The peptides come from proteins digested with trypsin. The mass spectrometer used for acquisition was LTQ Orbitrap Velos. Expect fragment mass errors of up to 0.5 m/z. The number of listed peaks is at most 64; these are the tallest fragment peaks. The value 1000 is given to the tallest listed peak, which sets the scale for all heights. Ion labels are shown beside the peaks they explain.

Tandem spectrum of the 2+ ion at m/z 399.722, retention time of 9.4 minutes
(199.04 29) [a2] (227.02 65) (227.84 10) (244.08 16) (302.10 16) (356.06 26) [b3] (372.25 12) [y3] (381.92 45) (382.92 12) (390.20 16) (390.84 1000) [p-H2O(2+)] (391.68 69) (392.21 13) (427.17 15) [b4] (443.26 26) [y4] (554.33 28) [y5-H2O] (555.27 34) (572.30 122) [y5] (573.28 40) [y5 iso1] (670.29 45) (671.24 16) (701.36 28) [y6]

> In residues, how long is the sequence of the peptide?
A total of 7 residues.

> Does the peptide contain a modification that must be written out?
No reportable modification.

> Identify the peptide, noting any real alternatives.
PEEAKPK - confident, 99%